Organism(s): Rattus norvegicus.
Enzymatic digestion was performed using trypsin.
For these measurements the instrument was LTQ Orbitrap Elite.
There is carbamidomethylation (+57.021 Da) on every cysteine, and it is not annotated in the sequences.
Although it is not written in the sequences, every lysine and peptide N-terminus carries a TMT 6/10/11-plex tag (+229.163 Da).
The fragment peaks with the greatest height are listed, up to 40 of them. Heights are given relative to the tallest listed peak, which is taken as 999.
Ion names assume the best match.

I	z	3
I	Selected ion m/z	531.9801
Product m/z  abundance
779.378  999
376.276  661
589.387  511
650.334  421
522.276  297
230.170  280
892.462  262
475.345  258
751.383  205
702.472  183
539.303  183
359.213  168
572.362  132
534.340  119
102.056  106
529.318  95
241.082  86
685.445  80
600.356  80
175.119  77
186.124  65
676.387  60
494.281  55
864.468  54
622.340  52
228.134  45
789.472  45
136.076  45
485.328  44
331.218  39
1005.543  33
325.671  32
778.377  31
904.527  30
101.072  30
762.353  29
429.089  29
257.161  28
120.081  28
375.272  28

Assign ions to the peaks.
376.276 y(1); 475.345 y(2); 589.387 y(3); 702.472 y(4); 359.213 b(1); 522.276 b(2); 650.334 b(3); 779.378 b(4); 892.462 b(5); 1005.543 b(6); 572.362 y(3)-NH3; 685.445 y(4)-NH3; 762.353 b(4)-NH3; 331.218 a(1); 494.281 a(2); 622.340 a(3); 751.383 a(4); 864.468 a(5); 228.134 internal LN; 101.072 Imm-Q; 102.056 Imm-E; 136.076 Imm-Y; 230.170 cleaved tag

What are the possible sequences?
EYQELLNVK (firm)

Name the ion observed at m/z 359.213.
Ion b(1) is the peak at m/z 359.213: the first residue (E), charge 1+.